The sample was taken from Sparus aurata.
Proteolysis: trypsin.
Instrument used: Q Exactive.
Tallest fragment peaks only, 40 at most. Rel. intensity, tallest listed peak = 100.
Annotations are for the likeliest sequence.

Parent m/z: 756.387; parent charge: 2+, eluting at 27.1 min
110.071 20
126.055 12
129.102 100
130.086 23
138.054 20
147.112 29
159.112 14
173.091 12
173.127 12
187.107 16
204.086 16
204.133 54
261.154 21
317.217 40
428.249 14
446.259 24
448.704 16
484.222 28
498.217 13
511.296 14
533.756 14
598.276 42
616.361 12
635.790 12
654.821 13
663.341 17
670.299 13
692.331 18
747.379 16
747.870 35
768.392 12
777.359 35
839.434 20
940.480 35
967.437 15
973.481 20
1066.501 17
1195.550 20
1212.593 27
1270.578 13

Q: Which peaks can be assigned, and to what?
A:
y1	147.112
y2	204.133
y3	317.217
y4	446.259
y6	616.361
y11	1270.578
y11(2+)	635.790
y12(2+)	692.331
b7(2+)	448.704
b8	967.437
b8(2+)	484.222
b9	1066.501
b9(2+)	533.756
b10	1195.550
b10(2+)	598.276
b11(2+)	654.821
y1-H2O	129.102
y1-NH3	130.086
y2-NH3	187.107
y4-H2O	428.249
p-H2O(2+)	747.379
p-NH3(2+)	747.870
H immonium	110.071

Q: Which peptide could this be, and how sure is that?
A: KLENC[Carbamidomethyl]NHAVELGK
Probability: 99%

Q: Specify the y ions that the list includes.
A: y1, y2, y3, y4, y6, y11 and y12.

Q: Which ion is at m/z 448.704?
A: The ion at m/z 448.704 is b7(2+), corresponding to the first 7 residues (KLENCNH), charge 2+.